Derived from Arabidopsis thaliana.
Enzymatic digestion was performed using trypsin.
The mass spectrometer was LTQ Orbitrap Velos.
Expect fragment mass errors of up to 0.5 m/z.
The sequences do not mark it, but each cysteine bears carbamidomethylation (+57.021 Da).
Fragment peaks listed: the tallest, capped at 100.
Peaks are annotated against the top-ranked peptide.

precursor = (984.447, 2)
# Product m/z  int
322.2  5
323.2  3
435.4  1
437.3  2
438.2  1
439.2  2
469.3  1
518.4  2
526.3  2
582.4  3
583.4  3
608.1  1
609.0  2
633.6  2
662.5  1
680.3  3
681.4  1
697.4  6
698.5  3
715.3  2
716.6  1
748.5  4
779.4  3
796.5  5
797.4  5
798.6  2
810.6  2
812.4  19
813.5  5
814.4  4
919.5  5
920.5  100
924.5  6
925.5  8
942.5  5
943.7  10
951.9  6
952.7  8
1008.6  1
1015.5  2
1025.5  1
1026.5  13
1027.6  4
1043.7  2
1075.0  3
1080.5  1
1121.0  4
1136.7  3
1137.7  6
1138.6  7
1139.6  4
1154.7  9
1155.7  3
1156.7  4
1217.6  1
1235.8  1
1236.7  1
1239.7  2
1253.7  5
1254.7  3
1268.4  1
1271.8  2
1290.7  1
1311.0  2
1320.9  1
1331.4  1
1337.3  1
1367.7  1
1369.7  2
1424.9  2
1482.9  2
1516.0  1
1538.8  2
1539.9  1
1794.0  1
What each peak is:
y3 435.4
y4 582.4
y6 812.4
y7 925.5
y8 1026.5
y9 1154.7
y10 1253.7
y12 1424.9
y14 1538.8
b11 715.3
b12 814.4
b13 942.5
b14 1043.7
b15 1156.7
b16 1271.8
y5-NH3 680.3
y9-H2O 1136.7
y9-NH3 1137.7
b8-H2O 469.3
b9-H2O 526.3
b12-H2O 796.5
b13-H2O 924.5
b14-H2O 1025.5
b15-H2O 1138.6
y5-NH3 iso1 681.4
y6 iso1 813.5
y8 iso1 1027.6
y9 iso1 1155.7
y14 iso1 1539.9
Best candidate: SGGGGGGGGGNVQTIDDFM[Oxidation]LR, 0.99
Modified residues: oxidation on M19 | Calculated mass: 1966.8803 Da | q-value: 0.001 | Neutral mass: 1966.879 Da